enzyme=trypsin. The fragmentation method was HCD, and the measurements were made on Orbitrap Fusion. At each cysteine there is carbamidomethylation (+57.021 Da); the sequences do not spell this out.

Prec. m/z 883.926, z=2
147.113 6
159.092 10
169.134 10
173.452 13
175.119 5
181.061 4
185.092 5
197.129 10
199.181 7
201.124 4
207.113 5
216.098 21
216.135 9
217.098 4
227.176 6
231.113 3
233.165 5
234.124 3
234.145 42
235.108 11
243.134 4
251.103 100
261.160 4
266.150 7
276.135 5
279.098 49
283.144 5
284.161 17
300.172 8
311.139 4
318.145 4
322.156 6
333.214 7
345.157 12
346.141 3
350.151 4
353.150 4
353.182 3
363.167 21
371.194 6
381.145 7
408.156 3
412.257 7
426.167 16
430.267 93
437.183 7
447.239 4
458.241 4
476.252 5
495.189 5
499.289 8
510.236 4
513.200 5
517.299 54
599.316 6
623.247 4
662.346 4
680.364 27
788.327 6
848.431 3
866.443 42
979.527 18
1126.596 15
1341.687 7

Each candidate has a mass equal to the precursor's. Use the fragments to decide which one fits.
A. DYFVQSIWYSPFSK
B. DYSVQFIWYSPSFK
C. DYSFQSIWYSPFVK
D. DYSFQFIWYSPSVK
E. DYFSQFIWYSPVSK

DYFSQFIWYSPVSK, option E. Matched b and y ions per candidate: 5 for A, 2 for B, 4 for C, 11 for D and 14 for E.

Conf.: firm
Peak annotations:
mz,ion
147.113,y1
159.092,Imm-W
169.134,internal PV-CO
185.092,internal SP
197.129,internal PV
207.113,internal FS-CO
216.098,internal SQ
216.135,y2-H2O
217.098,internal FS-H2O
233.165,internal FI-CO
234.145,y2
235.108,internal FS
251.103,a2
261.160,internal FI
266.150,internal SPV-H2O
276.135,internal QF
279.098,b2
283.144,internal YF-CO
284.161,internal SPV
300.172,internal IW
311.139,internal YF
322.156,internal WY-CO
333.214,y3
345.157,internal FSQ-H2O
350.151,internal WY
363.167,internal FSQ
371.194,internal SPVS
408.156,b3-H2O
412.257,y4-H2O
426.167,b3
430.267,y4
437.183,internal WYS
447.239,internal FIW
476.252,internal SQFI
495.189,b4-H2O
499.289,y5-H2O
510.236,internal FSQF
513.200,b4
517.299,y5
623.247,b5-H2O
662.346,y6-H2O
680.364,y6
788.327,b6
848.431,y7-H2O
866.443,y7
979.527,y8
1126.596,y9
1341.687,y11